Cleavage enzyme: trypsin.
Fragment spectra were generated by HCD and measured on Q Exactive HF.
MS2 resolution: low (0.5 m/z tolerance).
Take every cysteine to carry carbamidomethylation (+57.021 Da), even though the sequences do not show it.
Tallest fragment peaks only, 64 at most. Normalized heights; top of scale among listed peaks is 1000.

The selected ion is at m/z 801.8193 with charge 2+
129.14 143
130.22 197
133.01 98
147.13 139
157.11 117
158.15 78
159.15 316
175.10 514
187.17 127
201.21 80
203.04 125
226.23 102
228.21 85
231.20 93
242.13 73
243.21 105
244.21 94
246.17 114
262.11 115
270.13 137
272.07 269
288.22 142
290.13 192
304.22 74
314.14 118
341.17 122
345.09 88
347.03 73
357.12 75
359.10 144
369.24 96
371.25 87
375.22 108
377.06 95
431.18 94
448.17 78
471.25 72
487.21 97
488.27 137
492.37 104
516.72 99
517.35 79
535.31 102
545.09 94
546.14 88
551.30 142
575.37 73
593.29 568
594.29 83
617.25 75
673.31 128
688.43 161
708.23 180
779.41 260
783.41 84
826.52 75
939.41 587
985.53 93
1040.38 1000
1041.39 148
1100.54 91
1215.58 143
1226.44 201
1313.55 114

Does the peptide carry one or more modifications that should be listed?
The answer is no.

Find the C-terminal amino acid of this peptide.
R = arginine.

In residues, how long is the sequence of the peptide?
Residue count: 14.

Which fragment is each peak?
304.22: y2 +ER | 492.37: y4 +ST | 593.29: y5 +T | 708.23: y6 +D | 779.41: y7 +A | 939.41: y8 +C | 1040.38: y9 +T | 1226.44: y10 +W | 1313.55: y11 +S | 290.13: b3 +SSD | 377.06: b4 +S | 575.37: y5-18 | 272.07: b3-18 | 359.10: b4-18 | 147.13: a2 | 262.11: a3 | 535.31: a5 | 157.11: b2-18 or y1-18 | 175.10: y1 or b2 | 159.15: immonium W | 594.29: y5 isotope | 1041.39: y9 isotope

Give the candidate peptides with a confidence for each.
SSDSWTCADTSTER (very high, 99%)

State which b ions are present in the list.
b3 and b4.

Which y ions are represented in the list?
y2, y4, y5, y6, y7, y8, y9, y10 and y11.